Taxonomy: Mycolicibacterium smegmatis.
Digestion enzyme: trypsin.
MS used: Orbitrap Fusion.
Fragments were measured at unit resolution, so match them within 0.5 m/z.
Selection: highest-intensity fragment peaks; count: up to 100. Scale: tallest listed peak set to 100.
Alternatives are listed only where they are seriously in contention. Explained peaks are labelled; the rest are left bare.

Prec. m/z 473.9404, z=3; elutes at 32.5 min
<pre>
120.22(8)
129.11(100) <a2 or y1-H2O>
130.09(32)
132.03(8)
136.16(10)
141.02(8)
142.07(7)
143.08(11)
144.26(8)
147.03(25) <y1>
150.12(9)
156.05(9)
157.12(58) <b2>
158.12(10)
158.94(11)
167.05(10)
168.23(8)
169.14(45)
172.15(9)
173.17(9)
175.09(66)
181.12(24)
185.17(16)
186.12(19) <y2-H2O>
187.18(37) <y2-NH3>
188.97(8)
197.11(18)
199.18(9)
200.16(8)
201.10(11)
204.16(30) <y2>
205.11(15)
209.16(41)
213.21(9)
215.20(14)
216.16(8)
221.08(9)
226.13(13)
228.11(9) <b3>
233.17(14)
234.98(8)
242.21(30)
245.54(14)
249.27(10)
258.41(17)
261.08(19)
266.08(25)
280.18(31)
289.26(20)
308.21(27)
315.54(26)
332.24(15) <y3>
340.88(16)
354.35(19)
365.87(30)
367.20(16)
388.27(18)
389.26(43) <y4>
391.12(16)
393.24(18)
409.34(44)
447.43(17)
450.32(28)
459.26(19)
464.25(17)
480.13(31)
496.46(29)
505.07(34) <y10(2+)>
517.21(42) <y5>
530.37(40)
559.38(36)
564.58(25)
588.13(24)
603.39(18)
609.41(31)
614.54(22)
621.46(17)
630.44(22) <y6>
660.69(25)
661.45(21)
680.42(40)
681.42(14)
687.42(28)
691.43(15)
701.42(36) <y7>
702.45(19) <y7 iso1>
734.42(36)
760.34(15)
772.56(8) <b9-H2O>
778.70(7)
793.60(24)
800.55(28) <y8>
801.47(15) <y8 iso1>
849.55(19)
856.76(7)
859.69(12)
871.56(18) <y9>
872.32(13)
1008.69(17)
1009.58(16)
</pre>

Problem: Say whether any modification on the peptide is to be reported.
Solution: The answer is no.

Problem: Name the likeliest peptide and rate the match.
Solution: VGALAHAVALQGQGK (prob. 99%)

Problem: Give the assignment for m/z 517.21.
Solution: m/z: 517.21 | Ion: y5 | Description: the last 5 residues (QGQGK), charge 1+

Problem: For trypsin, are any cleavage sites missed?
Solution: None.

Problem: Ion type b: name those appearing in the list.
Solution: b2 and b3.